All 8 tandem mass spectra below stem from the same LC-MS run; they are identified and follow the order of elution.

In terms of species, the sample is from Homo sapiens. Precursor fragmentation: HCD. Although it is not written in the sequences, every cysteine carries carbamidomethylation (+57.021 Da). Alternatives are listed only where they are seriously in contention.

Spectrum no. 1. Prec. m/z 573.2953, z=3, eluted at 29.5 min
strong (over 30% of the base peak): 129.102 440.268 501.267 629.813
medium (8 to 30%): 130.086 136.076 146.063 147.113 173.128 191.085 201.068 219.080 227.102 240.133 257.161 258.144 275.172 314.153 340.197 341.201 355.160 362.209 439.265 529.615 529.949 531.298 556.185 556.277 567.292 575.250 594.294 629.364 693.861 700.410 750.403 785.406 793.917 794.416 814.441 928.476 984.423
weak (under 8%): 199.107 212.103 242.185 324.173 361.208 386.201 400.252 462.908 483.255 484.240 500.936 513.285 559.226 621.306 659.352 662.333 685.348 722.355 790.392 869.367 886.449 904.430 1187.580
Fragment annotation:
- 147.11: y1 +K
- 275.17: y2 +Q
- 501.27: y4 +PE
- 629.36: y5 +K
- 814.44: y7 +NA
- 928.48: y8 +N
- 1187.58: y10 +MQ
- 594.29: y10^2
- 629.81: y11^2 +A
- 693.86: y12^2 +K
- 462.91: y12^3
- 662.33: b6
- 790.39: b7 +Q
- 904.43: b8 +N
- 722.36: b13^2
- 129.10: y1-18
- 130.09: y1-17
- 257.16: y2-18
- 258.14: y2-17
- 386.20: y3-18
- 483.26: y4-18
- 484.24: y4-17
- 621.31: y11-17^2
- 685.35: y12-17^2
- 314.15: b3-18
- 513.29: b5-18
- 567.29: p-18^3
- 199.11: internal PE-28
- 227.10: internal PE
- 355.16: internal PEQ
Proposed peptide: [Acetyl]-AFAKAMQNNAKPEQK
Estimated probability: 99%
Formula: C74H120N22O23S
Precursor error: +1.4 ppm
Bonds covered: 10 of 14
Taxon: Homo sapiens

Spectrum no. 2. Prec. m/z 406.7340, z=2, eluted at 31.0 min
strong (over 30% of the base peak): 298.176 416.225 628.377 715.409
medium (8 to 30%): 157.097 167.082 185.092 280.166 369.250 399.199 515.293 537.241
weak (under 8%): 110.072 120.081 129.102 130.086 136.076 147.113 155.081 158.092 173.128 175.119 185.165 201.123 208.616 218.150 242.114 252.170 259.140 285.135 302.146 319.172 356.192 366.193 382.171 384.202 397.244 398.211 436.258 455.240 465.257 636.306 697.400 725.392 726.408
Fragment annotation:
- 175.12: y1 +R
- 319.17: y3 +GS
- 416.23: y4 +P
- 208.62: y4^2
- 515.29: y5 +V
- 628.38: y6 +L
- 715.41: y7 +S
- 185.09: b2 +PS
- 298.18: b3 +L
- 397.24: b4 +V
- 158.09: y1-17
- 302.15: y3-17
- 398.21: y4-18
- 399.20: y4-17
- 697.40: y7-18
- 167.08: b2-18
- 280.17: b3-18
- 157.10: a2
- 369.25: a4
- 155.08: internal PG
- 173.13: internal SL-28
- 201.12: internal SL
- 242.11: internal PGS
Proposed peptide: PSLVPGSR
Estimated probability: 99%
Formula: C35H61N11O11
Precursor error: -2.2 ppm
Bonds covered: 6 of 7
Taxon: Homo sapiens

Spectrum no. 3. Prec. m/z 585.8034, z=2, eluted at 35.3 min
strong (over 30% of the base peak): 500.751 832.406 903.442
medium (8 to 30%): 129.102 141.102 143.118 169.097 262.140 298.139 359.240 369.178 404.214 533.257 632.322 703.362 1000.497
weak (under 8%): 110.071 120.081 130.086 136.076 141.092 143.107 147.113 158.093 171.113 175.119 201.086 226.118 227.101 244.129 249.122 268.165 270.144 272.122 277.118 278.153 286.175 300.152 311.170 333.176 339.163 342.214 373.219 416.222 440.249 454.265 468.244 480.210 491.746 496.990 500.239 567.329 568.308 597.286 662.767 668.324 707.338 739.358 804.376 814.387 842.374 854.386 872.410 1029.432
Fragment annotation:
- 147.11: y1 +K
- 262.14: y2 +N[Deamidated]
- 333.18: y3 +A
- 404.21: y4 +A
- 533.26: y5 +E
- 632.32: y6 +V
- 703.36: y7 +A
- 832.41: y8 +E
- 903.44: y9 +A
- 1000.50: y10 +P
- 500.75: y10^2
- 171.11: b2 +GL
- 268.17: b3 +P
- 468.24: b5 +AE
- 129.10: y1-18
- 130.09: y1-17
- 244.13: y2-18
- 814.39: y8-18
- 491.75: y10-18^2
- 143.12: a2
- 440.25: a5
- 141.10: internal PA-28
- 169.10: internal PA
- 201.09: internal AE
- 272.12: internal AEA
- 298.14: internal PAE
- 369.18: internal PAEA
- 597.29: internal PAEAVE
Proposed peptide: GLPAEAVEAAN[Deamidated]K
Estimated probability: 99%
Formula: C50H83N13O19
Precursor error: -0.5 ppm
Bonds covered: 10 of 11
Taxon: Homo sapiens

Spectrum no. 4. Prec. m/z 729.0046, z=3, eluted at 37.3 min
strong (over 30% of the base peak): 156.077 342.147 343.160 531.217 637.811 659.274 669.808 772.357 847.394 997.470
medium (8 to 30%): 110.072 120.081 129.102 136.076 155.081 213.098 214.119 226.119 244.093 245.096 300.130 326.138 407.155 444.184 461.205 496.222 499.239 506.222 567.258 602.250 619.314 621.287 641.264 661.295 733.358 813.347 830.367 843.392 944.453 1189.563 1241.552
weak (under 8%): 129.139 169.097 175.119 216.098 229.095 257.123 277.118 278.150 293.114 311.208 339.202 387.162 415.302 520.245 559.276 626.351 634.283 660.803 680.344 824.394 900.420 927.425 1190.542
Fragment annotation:
- 156.08: y1 +H
- 213.10: y2 +G
- 300.13: y3 +S
- 387.16: y4 +S
- 444.18: y5 +G
- 531.22: y6 +S
- 602.25: y7 +A
- 659.27: y8 +G
- 772.36: y9 +L
- 843.39: y10 +A
- 900.42: y11 +G
- 997.47: y12 +P
- 499.24: y12^2
- 1241.55: y14 +PM[Oxidation]
- 621.29: y14^2
- 669.81: y15^2 +P
- 214.12: b2 +VN
- 343.16: b3 +E
- 506.22: b4 +Y
- 619.31: b5 +L
- 733.36: b6 +N
- 847.39: b7 +N
- 944.45: b8 +P
- 641.26: y8-18
- 637.81: y15-64^2
- 660.80: y15-18^2
- 326.14: b3-17
- 830.37: b7-17
- 927.43: b8-17
- 155.08: internal PG
- 216.10: internal GAS
- 226.12: internal PGA
- 229.10: internal NN
- 244.09: internal NE
- 245.10: internal PM[Oxidation]
- 293.11: internal EY
- 339.20: internal PGAL
- 342.15: internal PPM[Oxidation]
- 407.16: internal NEY
- 496.22: internal PPM[Oxidation]PG
- 567.26: internal PPM[Oxidation]PGA
- 110.07: imm H
- 136.08: imm Y
Proposed peptide: VNEYLNNPPM[Oxidation]PGALGASGSSGH
Estimated probability: 99%
Formula: C92H141N27O33S
Precursor error: +0.6 ppm
Bonds covered: 19 of 21
Taxon: Homo sapiens

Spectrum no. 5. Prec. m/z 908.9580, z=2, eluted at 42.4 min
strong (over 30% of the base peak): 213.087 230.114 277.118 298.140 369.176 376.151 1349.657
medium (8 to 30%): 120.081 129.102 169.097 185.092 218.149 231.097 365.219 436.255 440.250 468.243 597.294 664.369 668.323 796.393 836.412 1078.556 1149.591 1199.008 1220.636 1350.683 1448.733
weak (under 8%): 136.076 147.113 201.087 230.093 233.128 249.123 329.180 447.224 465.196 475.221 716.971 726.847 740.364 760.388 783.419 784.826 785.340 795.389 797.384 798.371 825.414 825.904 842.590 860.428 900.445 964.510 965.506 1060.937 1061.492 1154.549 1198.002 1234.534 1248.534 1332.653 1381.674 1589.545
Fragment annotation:
- 147.11: y1 +K
- 218.15: y2 +A
- 365.22: y3 +F
- 436.26: y4 +A
- 664.37: y6 +VE
- 836.41: y8 +GD
- 964.51: y9 +K
- 1078.56: y10 +N
- 1149.59: y11 +A
- 1220.64: y12 +A
- 1349.66: y13 +E
- 1448.73: y14 +V
- 760.39: y15^2 +A
- 860.43: y17^2 +AE
- 169.10: b2 +PA
- 298.14: b3 +E
- 369.18: b4 +A
- 468.24: b5 +V
- 597.29: b6 +E
- 668.32: b7 +A
- 1381.67: b14
- 726.85: b15^2 +A
- 129.10: y1-18
- 1332.65: y13-17
- 440.25: a5
- 900.45: p-17^2
- 201.09: internal AE
- 447.22: internal VEAF
- 120.08: imm F
- 965.51: y9 13C
Proposed peptide: PAEAVEAANKGDVEAFAK
Estimated probability: 99%
Formula: C79H125N21O28
Precursor error: +0.6 ppm
Bonds covered: 15 of 17
Taxon: Homo sapiens

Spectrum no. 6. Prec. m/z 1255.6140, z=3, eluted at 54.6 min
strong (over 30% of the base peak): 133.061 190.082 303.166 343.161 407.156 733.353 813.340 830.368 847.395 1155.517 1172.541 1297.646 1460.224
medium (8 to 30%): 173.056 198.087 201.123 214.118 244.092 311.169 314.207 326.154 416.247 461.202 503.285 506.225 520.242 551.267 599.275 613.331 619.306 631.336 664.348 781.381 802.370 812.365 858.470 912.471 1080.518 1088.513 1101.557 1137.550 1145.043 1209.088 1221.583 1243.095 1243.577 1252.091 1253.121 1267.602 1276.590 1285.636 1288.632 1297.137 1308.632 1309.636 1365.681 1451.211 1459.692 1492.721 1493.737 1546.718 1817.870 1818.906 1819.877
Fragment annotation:
- 133.06: y1 +N
- 190.08: y2 +G
- 303.17: y3 +L
- 416.25: y4 +L
- 503.29: y5 +S
- 631.34: y6 +Q
- 858.47: y9 +GGL
- 1101.56: y12 +GGE
- 1297.14: y29^2
- 214.12: b2 +VN
- 343.16: b3 +E
- 506.23: b4 +Y
- 619.31: b5 +L
- 733.35: b6 +N
- 847.40: b7 +N
- 1172.54: b10 +PPM
- 173.06: y2-17
- 613.33: y6-18
- 1288.63: y29-17^2
- 1451.21: y32-17^2
- 830.37: b7-17
- 1155.52: b10-17
- 1492.72: b14-18
- 1267.60: b26-17^2
- 201.12: internal LS
- 244.09: internal NE
- 314.21: internal SLL
- 326.15: internal PPM
- 407.16: internal NEY
- 520.24: internal NEYL
- 551.27: internal PPMPGA
- 1297.65: y29^2 13C
Proposed peptide: VNEYLNNPPMPGALGASGSSGHELSALGGEGGLQSLLGN
Estimated probability: 90%
Formula: C160H254N46O57S
Precursor error: +2.4 ppm
Bonds covered: 15 of 38
Taxon: Homo sapiens

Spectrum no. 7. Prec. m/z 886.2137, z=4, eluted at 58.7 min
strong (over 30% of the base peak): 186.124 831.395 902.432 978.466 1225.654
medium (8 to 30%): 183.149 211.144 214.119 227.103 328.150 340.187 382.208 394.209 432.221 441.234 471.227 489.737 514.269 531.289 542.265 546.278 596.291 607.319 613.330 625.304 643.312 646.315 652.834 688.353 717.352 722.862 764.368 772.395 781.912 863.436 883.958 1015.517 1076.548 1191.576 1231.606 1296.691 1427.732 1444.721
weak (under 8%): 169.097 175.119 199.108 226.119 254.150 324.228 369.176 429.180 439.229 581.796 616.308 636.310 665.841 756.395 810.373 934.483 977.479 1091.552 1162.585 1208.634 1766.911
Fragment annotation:
- 175.12: y1 +R
- 432.22: y3 +QE
- 531.29: y4 +V
- 646.32: y5 +D
- 717.35: y6 +A
- 831.40: y7 +N
- 902.43: y8 +A
- 1015.52: y9 +L
- 1225.65: y11 +PI
- 613.33: y11^2
- 1296.69: y12 +A
- 1427.73: y13 +M
- 1766.91: y16 +PEI
- 883.96: y16^2
- 934.48: y17^2 +T
- 214.12: b2 +NV
- 382.21: b4 +PA
- 439.23: b5 +G
- 607.32: b7 +PA
- 977.48: b11
- 1076.55: b12 +V
- 1191.58: b13 +D
- 1208.63: y11-17
- 1444.72: b16-18
- 186.12: a2
- 169.10: internal PA
- 183.15: internal PI-28
- 199.11: internal TP
- 211.14: internal PI
- 226.12: internal PAG
- 227.10: internal PE
- 324.23: internal PIL
- 328.15: internal TPE
- 340.19: internal PEI
- 394.21: internal PAGPA
- 441.23: internal LTPE
- 471.23: internal PEIM
- 542.27: internal PEIMA
Proposed peptide: NVPAGPAGGQQVDLASVLTPEIMAPILANADVQER
Estimated probability: 99%
Formula: C153H253N43O51S
Precursor error: +0.3 ppm
Bonds covered: 20 of 34
Taxon: Homo sapiens

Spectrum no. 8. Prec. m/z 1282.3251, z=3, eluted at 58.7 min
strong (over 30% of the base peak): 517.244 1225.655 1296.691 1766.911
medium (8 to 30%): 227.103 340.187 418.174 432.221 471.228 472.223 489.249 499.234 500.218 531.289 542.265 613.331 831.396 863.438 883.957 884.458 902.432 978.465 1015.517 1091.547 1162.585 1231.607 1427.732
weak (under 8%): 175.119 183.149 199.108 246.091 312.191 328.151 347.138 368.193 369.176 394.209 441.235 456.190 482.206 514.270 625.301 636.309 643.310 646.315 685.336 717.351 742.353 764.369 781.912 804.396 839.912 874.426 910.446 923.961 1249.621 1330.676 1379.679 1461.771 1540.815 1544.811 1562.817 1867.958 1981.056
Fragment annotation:
- 175.12: y1 +R
- 432.22: y3 +QE
- 531.29: y4 +V
- 646.32: y5 +D
- 717.35: y6 +A
- 831.40: y7 +N
- 902.43: y8 +A
- 1015.52: y9 +L
- 1225.66: y11 +PI
- 613.33: y11^2
- 1296.69: y12 +A
- 1427.73: y13 +M
- 1540.82: y14 +I
- 1766.91: y16 +PE
- 883.96: y16^2
- 1867.96: y17 +T
- 1981.06: y18 +L
- 418.17: b4
- 517.24: b5 +V
- 685.34: b7 +PA
- 742.35: b8 +G
- 910.45: b10 +PA
- 1379.68: b15
- 499.23: b5-18
- 500.22: b5-17
- 489.25: a5
- 199.11: internal TP
- 227.10: internal PE
- 246.09: internal MN
- 312.19: internal LTP
- 328.15: internal TPE
- 340.19: internal PEI
- 347.14: internal TMN
- 394.21: internal PAGPA
- 441.24: internal LTPE
- 471.23: internal PEIM
- 542.27: internal PEIMA
- 884.46: y16^2 13C
Proposed peptide: ATMNVPAGPAGGQQVDLASVLTPEIMAPILANADVQER
Estimated probability: 99%
Formula: C165H274N46O55S2
Precursor error: +0.9 ppm
Bonds covered: 21 of 37
Taxon: Homo sapiens